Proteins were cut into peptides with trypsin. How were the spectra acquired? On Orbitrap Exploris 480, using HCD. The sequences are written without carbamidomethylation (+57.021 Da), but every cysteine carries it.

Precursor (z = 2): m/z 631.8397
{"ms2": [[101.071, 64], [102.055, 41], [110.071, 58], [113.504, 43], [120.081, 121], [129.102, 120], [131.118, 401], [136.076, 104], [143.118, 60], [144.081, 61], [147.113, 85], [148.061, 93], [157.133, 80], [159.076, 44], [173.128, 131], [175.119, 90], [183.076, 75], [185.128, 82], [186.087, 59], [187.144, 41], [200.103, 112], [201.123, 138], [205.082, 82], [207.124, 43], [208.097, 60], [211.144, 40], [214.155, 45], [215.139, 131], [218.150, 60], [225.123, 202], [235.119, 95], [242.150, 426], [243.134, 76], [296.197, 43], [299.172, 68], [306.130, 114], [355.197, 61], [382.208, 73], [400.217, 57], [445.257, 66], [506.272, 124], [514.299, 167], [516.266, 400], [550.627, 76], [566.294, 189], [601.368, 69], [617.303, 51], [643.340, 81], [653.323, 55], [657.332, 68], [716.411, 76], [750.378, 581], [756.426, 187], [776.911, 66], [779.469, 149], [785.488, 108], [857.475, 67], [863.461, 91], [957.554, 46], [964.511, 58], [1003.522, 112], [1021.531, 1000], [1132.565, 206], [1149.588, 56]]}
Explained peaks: 1021.531 = y10, 750.378 = y7, 242.150 = b2, 516.266 = y5, 1132.565 = y11-17, 225.123 = b2-17, 566.294 = y11-18(2+), 215.139 = internal TI, 306.130 = y3, 1003.522 = y10-18, 235.119 = internal PH, 148.061 = y1, 863.461 = y8, 205.082 = y2, 382.208 = b4-18, 299.172 = b3, 445.257 = internal IPHP, 101.071 = immonium Q, 186.087 = internal QG, 110.071 = immonium H, 964.511 = y9, 400.217 = b4, 1149.588 = y11, 653.323 = y6, 957.554 = b9, 214.155 = a2, 159.076 = internal GT, 207.124 = internal PH-28, 187.144 = internal TI-28, 102.055 = immonium E, 211.144 = internal IP
Sequence: IQGTIPHPITGE - 99%
Intensity explained: 58%
Bonds covered: 10 of 11
Protein: Small ribosomal subunit protein uS5 (rpsE, A0A2A2UIP2)
Taxon: Streptomyces albidoflavus
Measured neutral mass: 1261.665 Da